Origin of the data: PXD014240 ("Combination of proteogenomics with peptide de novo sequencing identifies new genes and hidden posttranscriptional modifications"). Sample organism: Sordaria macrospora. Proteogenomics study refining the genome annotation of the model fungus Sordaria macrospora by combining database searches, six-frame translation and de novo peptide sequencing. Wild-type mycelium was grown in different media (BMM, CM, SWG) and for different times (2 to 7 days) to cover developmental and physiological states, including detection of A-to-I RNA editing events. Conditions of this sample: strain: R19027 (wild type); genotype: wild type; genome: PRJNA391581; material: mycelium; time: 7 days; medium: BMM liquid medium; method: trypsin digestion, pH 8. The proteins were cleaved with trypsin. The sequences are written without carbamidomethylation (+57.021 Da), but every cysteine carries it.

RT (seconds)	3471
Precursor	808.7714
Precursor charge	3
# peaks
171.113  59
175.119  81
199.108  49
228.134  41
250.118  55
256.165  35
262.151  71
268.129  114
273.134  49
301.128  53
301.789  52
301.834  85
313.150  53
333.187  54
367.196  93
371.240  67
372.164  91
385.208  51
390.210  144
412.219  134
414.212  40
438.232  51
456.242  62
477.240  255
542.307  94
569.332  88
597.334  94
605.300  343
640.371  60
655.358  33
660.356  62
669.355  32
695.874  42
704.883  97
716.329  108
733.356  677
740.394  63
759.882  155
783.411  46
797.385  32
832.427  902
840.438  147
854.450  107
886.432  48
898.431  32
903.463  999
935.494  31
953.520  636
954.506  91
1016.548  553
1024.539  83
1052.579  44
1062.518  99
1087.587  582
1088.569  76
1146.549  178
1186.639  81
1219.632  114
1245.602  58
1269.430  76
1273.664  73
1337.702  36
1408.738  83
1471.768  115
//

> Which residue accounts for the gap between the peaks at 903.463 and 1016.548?
The spacing of 113.085 matches leucine or isoleucine (L/I), whose residue mass is 113.084.

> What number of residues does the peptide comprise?
Length: 24 residues.

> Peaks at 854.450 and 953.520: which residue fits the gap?
Gap: 99.070 | Match: valine (V) | Residue mass: 99.068

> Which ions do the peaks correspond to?
175.12 y1 +R
262.15 y2 +S
333.19 y3 +A
390.21 y4 +G
477.24 y5 +S
605.30 y6 +Q
733.36 y7 +Q
832.43 y8 +V
903.46 y9 +A
1016.55 y10 +L
1087.59 y11 +A
171.11 b2 +IG
414.21 b4 +WG
542.31 b5 +K
854.45 b8 +PSQ
953.52 b9 +V
704.88 b14^2+
716.33 y7-NH3
886.43 y9-NH3
660.36 b13-H2O^2+
695.87 b14-H2O^2+
199.11 internal PT
228.13 internal QV
256.17 internal ALA
301.13 internal GWG
313.15 internal PSQ
385.21 internal VPTS
412.22 internal PSQV
456.24 internal PTSVA
569.33 internal PTSVAL

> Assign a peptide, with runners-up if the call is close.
{"IGWGKPSQVPTSVALAVQQSGASR": "high, 99%"}

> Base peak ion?
m/z 903.463 is labelled y9, which refers to the last 9 residues (AVQQSGASR), charge 1+.

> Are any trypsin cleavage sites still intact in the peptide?
No.